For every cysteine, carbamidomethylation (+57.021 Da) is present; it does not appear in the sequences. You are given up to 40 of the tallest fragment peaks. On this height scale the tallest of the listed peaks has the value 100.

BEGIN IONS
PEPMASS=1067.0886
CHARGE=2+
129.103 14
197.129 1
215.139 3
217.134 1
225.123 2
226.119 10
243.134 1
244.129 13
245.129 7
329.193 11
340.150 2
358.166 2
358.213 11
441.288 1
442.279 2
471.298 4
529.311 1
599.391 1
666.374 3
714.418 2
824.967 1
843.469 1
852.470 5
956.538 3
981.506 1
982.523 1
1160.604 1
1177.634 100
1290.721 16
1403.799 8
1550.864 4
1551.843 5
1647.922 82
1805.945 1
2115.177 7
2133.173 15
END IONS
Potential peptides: {"ELDKPFLLPVESVHSIPGR": "99%"}
Modified residues: none
Molecular formula: C98H157N25O28
Calculated monoisotopic mass: 2132.1630 Da
Mass error: -0.2 ppm
Explained intensity: 88%
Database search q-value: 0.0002
Labelled peaks: 197.129 (PV internal), 215.139 (a2), 217.134 (PF-CO internal), 225.123 (b2-H2O), 243.134 (b2), 244.129 (DK internal), 245.129 (PF internal), 329.193 (y3), 340.150 (b3-H2O), 358.166 (b3), 358.213 (PFL internal), 442.279 (y4), 471.298 (PFLL internal), 529.311 (y5), 666.374 (y6), 843.469 (b7), 852.470 (y8), 956.538 (b8), 981.506 (y9), 1160.604 (y11-NH3), 1177.634 (y11), 1290.721 (y12), 1403.799 (y13), 1550.864 (y14), 1647.922 (y15), 2133.173 (parent)

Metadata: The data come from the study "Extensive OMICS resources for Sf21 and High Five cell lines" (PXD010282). The study's record names Spodoptera frugiperda and Trichoplusia ni. Experimental condition: strain: High Five; material: cells; extract: tryptic peptides, high pH reversed-phase prefractionated; method: MaxQuant Andromeda peak list, HCD FTMS. The proteins underwent trypsin digestion. Processing: isotope clusters collapsed and converted to charge 1; other peaks left as measured.